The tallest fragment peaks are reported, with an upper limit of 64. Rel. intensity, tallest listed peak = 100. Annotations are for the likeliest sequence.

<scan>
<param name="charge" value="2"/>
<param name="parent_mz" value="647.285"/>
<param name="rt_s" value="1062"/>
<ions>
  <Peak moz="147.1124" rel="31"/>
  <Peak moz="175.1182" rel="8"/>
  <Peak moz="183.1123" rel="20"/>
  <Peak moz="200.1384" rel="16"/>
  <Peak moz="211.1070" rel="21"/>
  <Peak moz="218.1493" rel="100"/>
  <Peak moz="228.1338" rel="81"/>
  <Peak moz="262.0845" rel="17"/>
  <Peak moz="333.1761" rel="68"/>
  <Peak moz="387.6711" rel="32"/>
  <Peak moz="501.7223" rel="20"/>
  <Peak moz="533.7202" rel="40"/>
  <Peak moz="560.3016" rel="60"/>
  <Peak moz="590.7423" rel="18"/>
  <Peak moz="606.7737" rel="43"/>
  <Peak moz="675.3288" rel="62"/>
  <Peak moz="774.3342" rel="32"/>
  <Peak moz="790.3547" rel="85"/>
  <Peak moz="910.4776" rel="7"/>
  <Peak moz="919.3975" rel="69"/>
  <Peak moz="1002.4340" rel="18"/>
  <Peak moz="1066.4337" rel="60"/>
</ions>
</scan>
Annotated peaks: y1 = 147.1124, y2 = 218.1493, y3 = 333.1761, y6 = 560.3016, y7 = 675.3288, y8 = 790.3547, y9 = 919.3975, y10 = 1066.4337, y10++ = 533.7202, y11++ = 590.7423, b2 = 228.1338, y10-CH4SO = 1002.4340, y10-CH4SO++ = 501.7223, b2-NH3 = 211.1070, a2 = 200.1384, NM[Oxidation] internal = 262.0845
Top hit: LNM[Oxidation]EDDGGIDAK (99%)
Molecular formula: C51H84N14O23S | Theoretical neutral mass: 1292.5554 Da | Explained intensity: 84% | Bond coverage: 9 of 11 | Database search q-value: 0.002 | Order not fixed by the main ion series: G7-I9

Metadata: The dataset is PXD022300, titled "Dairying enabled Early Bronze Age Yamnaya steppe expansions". Recorded for this sample: organism: Homo sapiens; material: dental calculus (ancient). Peptides were generated by digestion with trypsin. The instrument in this experiment was Q Exactive HF.